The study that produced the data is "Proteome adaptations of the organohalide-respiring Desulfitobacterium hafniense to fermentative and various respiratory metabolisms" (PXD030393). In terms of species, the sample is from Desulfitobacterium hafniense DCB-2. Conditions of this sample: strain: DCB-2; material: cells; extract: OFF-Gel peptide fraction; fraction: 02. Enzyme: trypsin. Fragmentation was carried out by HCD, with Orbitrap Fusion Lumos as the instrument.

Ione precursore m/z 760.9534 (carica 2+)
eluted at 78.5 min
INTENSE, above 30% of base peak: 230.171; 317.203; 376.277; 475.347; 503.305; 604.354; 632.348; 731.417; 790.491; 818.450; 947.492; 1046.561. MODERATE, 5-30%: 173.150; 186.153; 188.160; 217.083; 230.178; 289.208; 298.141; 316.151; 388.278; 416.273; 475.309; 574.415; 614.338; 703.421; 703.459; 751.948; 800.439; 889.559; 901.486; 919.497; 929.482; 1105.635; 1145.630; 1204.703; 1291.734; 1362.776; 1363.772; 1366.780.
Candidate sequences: {"(+229.16)-SVSEVSEVVK(+229.16)": 0.99}
Mods: a TMT 6/10/11-plex tag on the N-terminus and a TMT 6/10/11-plex tag on K10
Elemental formula: C61[13C]8H119N13[15N]2O22
Calculated monoisotopic mass: 1519.8863 Da
Explained intensity: 90%
Bonds covered: 9 of 9
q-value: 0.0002
Source protein: Methyl-accepting chemotaxis sensory transducer with Cache sensor (Dhaf_0078, B8FY42)
Taxon: Desulfitobacterium hafniense
Precursor neutral mass: 1519.892 Da
Residues whose order the peaks leave open: none
Peak identities:
cleaved tag: 230.171
b4: 632.348
b7: 947.492
y1: 376.277
b1: 317.203
b8: 1046.561
b5: 731.417
y2: 475.347
b6: 818.450
y5: 790.491
a4: 604.354
b3: 503.305
b2: 416.273
b7-H2O: 929.482
a2: 388.278
y3: 574.415
a7: 919.497
a1: 289.208
y6: 889.559
y8: 1105.635
int(VSE): 316.151
b9: 1145.630
int(SE): 217.083
b4-H2O: 614.338
b6-H2O: 800.439
a5: 703.421
int(VSE-H2O): 298.141
y4: 703.459
parent-H2O++: 751.948
y9: 1204.703
a3: 475.309